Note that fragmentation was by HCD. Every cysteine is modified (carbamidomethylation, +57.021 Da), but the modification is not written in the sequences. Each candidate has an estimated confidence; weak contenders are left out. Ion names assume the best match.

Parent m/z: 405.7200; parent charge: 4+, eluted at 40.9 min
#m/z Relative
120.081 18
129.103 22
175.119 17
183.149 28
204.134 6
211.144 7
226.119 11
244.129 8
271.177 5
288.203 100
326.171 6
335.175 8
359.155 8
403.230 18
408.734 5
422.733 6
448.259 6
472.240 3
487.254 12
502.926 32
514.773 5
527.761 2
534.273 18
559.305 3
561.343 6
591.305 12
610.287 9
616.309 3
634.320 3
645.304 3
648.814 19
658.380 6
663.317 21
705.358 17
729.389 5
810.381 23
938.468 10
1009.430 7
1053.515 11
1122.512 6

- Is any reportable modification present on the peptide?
  Nope.

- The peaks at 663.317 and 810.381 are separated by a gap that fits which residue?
  The residue matching the gap of 147.064 is phenylalanine (F), residue mass 147.068.

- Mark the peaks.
  120.081 = F immonium | 175.119 = y1+ | 183.149 = a2+ | 211.144 = b2+ | 244.129 = int. DK | 271.177 = y2-NH3+ | 288.203 = y2+ | 326.171 = int. PLD | 359.155 = int. DKD | 403.230 = y3+ | 472.240 = int. LDKD | 487.254 = int. DKDK | 502.926 = y12+++ | 534.273 = y4+ | 591.305 = y9++ | 645.304 = y5-H2O+ | 648.814 = y10++ | 663.317 = y5+ | 705.358 = y11++ | 810.381 = y6+

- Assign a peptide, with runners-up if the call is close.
  LPLDKDKFEMDLR, very likely